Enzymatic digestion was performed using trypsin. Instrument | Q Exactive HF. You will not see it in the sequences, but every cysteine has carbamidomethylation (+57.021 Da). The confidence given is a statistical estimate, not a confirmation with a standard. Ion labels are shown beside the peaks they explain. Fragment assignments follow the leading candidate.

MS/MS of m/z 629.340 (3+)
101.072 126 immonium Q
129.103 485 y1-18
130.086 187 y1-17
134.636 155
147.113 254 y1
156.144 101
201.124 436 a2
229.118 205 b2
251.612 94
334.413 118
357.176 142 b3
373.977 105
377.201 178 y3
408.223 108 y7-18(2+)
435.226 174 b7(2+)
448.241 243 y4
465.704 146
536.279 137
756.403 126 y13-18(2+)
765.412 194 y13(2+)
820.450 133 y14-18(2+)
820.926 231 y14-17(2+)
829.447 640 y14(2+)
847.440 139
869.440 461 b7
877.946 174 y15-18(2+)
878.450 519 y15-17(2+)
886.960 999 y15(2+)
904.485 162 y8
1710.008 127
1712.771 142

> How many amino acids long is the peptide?
Its length is 16 residues.

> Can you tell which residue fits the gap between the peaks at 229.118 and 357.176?
The interval measures 128.058 and matches glutamine (Q), residue mass 128.059.

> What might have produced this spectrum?
IDQLNRELAEQKATEK
Confidence in the match: 0.99

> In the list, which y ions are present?
y1, y3, y4, y8, y13, y14 and y15.

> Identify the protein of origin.
MICOS complex subunit MIC60 (IMMT, Q16891), residues 412 to 427.

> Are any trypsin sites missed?
2 missed, following R6 and K12.